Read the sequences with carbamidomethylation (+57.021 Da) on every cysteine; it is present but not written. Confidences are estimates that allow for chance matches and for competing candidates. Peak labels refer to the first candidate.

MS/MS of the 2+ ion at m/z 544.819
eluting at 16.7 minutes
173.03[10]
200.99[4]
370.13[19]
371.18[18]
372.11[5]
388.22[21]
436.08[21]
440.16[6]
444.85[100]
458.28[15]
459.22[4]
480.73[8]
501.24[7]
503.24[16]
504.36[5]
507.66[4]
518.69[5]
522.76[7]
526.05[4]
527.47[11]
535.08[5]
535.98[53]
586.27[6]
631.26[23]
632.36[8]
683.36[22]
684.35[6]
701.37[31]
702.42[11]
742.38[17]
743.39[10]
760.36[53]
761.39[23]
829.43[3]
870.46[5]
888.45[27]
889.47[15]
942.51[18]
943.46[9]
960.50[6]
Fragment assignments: y3 at 388.22, y4 at 503.24, y5 at 631.26, y6 at 760.36, y7 at 888.45, y7^2+ at 444.85, y8^2+ at 501.24, b2 at 200.99, b4 at 458.28, b5 at 586.27, b6 at 701.37, b7 at 829.43, b8 at 942.51, y3-18 at 370.13, y6-18 at 742.38, y7-18 at 870.46, b4-18 at 440.16, b6-18 at 683.36, a2 at 173.03, parent-18^2+ at 535.98, b4 isotope at 459.22, y4 isotope at 504.36, y5 isotope at 632.36, b6 isotope at 702.42, y6 isotope at 761.39, y7 isotope at 889.47, b8 isotope at 943.46
Peptide: SIKEKDQLK
Match confidence: high, 99%
Other candidates: none in contention
Share of listed intensity explained: 83%
Bonds covered: 8 of 8
Protein: Iron complex transport system substrate-binding protein (HNR31_000026, A0A7V9Z3A2)
Residues: 197-205
Protein's organism: Thermaerobacillus caldiproteolyticus
Order not fixed by the main ion series: none

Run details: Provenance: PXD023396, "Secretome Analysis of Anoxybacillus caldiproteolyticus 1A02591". Origin (species): Thermaerobacillus caldiproteolyticus. Recorded for this sample: strain: 1A02591; material: culture supernatant (secretome); medium: casein medium (0.3% casein, 0.2% yeast extract, artificial seawater, pH 7.5); time: 12 h growth at 55°C; extract: TCA/acetone precipitated proteins, trypsin digest; genome: JAEILW000000000. The peptides result from digestion with trypsin. Fragmentation: CID; instrument: LTQ Orbitrap Elite. Fragment tolerance: 0.5 m/z.